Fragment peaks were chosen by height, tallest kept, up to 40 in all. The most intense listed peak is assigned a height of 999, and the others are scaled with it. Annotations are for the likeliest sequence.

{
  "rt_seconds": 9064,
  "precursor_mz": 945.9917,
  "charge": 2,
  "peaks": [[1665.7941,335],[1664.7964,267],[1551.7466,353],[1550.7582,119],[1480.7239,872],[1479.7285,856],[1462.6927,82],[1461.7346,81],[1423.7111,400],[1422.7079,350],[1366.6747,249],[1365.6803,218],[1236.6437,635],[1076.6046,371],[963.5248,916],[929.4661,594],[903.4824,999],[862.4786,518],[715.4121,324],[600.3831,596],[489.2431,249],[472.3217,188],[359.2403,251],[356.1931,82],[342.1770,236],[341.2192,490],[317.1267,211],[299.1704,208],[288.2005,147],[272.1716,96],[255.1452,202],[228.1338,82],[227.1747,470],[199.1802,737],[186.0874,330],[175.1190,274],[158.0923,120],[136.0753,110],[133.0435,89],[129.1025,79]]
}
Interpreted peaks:
175.12: y1 +R
288.20: y2 +L
359.24: y3 +A
472.32: y4 +L
600.38: y5 +Q
715.41: y6 +D
862.48: y7 +F
963.52: y8 +T
1076.60: y9 +L
1236.64: y10 +C(+57.02)
1365.68: y11 +E
1422.71: y12 +G
1479.73: y13 +G
1550.76: y14 +A
1664.80: y15 +N
227.17: b2 +II
341.22: b3 +N
158.09: y1-NH3
1461.73: y13-H2O
1462.69: y13-NH3
199.18: a2
186.09: internal-NA
228.13: internal-IN
299.17: internal-INA
356.19: internal-INAG
133.04: immonium C(cam)
1366.67: y11 iso1
1423.71: y12 iso1
1480.72: y13 iso1
1665.79: y15 iso1
First choice: IINAGGEC(+57.02)LTFDQLALR (prob. 99%)
Chemical formula: C82H135N23O26S; Share of listed intensity explained: 77%; Cleavages seen: 15 of 16; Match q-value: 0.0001; Measured neutral mass: 1889.969 Da; Order not fixed by the main ion series: none

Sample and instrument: Protease: trypsin. The mass spectrometer used for acquisition was Q Exactive.